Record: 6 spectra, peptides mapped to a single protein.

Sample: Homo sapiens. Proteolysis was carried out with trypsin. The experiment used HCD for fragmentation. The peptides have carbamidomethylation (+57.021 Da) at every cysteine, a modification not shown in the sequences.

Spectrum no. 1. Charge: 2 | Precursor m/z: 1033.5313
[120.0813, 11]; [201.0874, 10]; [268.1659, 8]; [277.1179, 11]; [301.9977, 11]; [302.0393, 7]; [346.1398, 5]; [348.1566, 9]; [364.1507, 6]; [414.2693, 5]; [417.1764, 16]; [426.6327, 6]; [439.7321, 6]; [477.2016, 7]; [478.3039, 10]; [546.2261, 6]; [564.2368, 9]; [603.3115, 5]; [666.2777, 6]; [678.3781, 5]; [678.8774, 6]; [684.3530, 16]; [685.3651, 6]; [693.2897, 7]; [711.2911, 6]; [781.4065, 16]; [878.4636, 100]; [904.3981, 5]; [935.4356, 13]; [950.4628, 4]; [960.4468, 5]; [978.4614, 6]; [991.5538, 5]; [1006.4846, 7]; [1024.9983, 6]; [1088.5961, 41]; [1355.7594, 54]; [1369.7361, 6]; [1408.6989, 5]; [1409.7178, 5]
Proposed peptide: AEFESFPGLPLPPPPVDEK [confident]
Ion assignments: imm. F (120.0813), b2 (201.0874), int(PGL) (268.1659), int(EF) (277.1179), int(FES-H2O) (346.1398), b3 (348.1566), int(FES) (364.1507), b4 (477.2016), int(PGLPL) (478.3039), b5-H2O (546.2261), b5 (564.2368), int(PPPPVD) (603.3115), y13 2+ (678.3781), y13 2+ iso1 (678.8774), y6 (684.3530), b6-H2O (693.2897), b6 (711.2911), y7 (781.4065), y8 (878.4636), a9 (950.4628), b9-H2O (960.4468), b9 (978.4614), y9 (991.5538), parent-NH3 2+ (1024.9983), y10 (1088.5961), y13 (1355.7594)

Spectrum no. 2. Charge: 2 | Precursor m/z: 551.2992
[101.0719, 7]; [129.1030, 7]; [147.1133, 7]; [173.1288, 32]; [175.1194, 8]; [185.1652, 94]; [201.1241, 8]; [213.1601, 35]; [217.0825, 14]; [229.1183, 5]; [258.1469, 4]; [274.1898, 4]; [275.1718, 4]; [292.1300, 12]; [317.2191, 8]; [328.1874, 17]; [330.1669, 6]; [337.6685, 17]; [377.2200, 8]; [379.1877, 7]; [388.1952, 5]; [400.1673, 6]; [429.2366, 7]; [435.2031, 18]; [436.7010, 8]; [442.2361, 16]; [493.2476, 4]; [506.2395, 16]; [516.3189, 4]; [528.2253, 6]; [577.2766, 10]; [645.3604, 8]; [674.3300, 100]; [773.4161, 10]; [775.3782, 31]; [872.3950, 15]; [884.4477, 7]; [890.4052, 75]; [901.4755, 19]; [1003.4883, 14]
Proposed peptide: TVQQEEIVR [confident]
Ion assignments: imm. Q (101.0719), a2 (173.1288), y1 (175.1194), b2 (201.1241), y2 (274.1898), y7-H2O 2+ (442.2361), y4 (516.3189), y5 (645.3604), y6 (773.4161), y7-NH3 (884.4477), y7 (901.4755)
Apparently also in the isolation window: VLDTPAACQK, 2+, precursor 551.78. Ions: y1 (147.1133), b2 (213.1601), y2 (275.1718), b3 (328.1874), b4 (429.2366), y3 (435.2031), y4 (506.2395), y5 (577.2766), y6 (674.3300), y7 (775.3782), y8 (890.4052), y9 (1003.4883)

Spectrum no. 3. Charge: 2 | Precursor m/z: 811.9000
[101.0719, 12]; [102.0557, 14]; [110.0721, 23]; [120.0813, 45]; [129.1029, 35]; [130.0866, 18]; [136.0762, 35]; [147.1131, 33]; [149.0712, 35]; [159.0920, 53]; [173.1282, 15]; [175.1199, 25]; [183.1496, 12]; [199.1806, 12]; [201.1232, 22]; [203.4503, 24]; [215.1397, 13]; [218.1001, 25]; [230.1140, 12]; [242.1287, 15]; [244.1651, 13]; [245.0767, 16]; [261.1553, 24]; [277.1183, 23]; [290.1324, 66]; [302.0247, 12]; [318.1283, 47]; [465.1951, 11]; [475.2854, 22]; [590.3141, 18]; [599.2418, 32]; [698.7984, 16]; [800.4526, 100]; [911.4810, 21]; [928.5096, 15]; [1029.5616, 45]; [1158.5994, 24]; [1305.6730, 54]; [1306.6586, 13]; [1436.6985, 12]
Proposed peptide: WMFETQPLDTINK [confident]
Ion assignments: imm. Q (101.0719), imm. E (102.0557), imm. F (120.0813), y1-H2O (129.1029), y1-NH3 (130.0866), y1 (147.1131), imm. W (159.0920), int(TI) (215.1397), int(TQ) (230.1140), y2 (261.1553), int(FE) (277.1183), a2 (290.1324), b2 (318.1283), b3 (465.1951), y4 (475.2854), y5 (590.3141), y7 (800.4526), y8-NH3 (911.4810), y8 (928.5096), y9 (1029.5616), y10 (1158.5994), y11 (1305.6730), y12 (1436.6985)

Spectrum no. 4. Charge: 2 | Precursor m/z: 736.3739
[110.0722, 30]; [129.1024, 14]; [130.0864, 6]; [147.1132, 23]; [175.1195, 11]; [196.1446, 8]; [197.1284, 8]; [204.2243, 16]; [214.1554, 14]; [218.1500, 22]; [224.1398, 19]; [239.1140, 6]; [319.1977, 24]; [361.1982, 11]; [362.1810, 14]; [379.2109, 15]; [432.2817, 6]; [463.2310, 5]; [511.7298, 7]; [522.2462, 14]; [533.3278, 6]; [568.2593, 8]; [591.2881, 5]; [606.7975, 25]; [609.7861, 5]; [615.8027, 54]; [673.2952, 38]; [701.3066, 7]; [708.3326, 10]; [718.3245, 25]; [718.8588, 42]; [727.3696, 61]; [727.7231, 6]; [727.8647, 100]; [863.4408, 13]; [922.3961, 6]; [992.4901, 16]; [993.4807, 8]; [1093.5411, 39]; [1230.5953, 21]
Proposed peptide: QLHTESNETLTAK [confident]
Ion assignments: imm. H (110.0722), y1-H2O (129.1024), y1-NH3 (130.0864), y1 (147.1132), a2 (214.1554), y2 (218.1500), b2-H2O (224.1398), int(HT) (239.1140), y3 (319.1977), b3-H2O (361.1982), b3-NH3 (362.1810), b3 (379.2109), y4 (432.2817), b4-NH3 (463.2310), b9-H2O 2+ (511.7298), y5 (533.3278), b5-H2O (591.2881), y11-H2O 2+ (606.7975), y11 2+ (615.8027), parent-H2O 2+ (727.3696), parent-NH3 2+ (727.8647), y8 (863.4408), b8-NH3 (922.3961), y9 (992.4901), y10 (1093.5411), y11 (1230.5953)

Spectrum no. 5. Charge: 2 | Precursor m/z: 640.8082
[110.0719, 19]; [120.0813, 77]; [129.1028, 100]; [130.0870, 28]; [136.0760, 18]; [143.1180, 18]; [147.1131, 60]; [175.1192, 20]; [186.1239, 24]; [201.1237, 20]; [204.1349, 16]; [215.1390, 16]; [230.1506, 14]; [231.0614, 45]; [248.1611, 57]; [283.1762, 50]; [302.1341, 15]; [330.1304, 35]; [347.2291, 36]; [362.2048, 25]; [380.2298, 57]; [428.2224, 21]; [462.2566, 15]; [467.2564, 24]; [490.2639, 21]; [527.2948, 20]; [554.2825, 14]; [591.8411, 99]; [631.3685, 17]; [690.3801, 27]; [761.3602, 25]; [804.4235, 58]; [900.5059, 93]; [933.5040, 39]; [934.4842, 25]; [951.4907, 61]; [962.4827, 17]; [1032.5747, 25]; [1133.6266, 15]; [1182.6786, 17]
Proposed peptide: DDVFNSIQSAGK [confident]
Ion assignments: imm. F (120.0813), y1-H2O (129.1028), y1-NH3 (130.0870), y1 (147.1131), y2-H2O (186.1239), y2 (204.1349), b2 (231.0614), a3 (302.1341), b3 (330.1304), y4 (362.2048), y5 (490.2639), y7 (690.3801), y8 (804.4235), y9 (951.4907)

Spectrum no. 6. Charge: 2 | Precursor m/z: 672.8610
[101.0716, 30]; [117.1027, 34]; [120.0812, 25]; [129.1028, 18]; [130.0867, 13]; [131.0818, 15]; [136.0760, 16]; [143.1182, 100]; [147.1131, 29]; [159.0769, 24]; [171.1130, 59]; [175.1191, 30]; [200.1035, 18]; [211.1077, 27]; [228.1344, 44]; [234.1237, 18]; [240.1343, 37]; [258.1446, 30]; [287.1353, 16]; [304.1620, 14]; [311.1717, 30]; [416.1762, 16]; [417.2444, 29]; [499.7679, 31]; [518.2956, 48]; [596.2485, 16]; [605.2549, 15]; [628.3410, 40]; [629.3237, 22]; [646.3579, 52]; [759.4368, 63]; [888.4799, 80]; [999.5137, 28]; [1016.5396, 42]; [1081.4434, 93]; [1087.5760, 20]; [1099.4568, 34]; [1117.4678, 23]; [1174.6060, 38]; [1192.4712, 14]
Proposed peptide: GISAQEIQTGNVK [confident]
Ion assignments: imm. Q (101.0716), y1-H2O (129.1028), y1-NH3 (130.0867), int(SA-CO) (131.0818), a2 (143.1182), y1 (147.1131), int(SA) (159.0769), b2 (171.1130), int(AQ) (200.1035), b3-H2O (240.1343), b3 (258.1446), int(SAQ) (287.1353), b4-H2O (311.1717), int(SAQE) (416.1762), y4 (417.2444), y9-H2O 2+ (499.7679), y5 (518.2956), y6-H2O (628.3410), y6-NH3 (629.3237), y6 (646.3579), y7 (759.4368), y8 (888.4799), y9-NH3 (999.5137), y9 (1016.5396), y10 (1087.5760), y11 (1174.6060)

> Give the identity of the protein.
Xin actin-binding repeat-containing protein 2 (XIRP2, A4UGR9).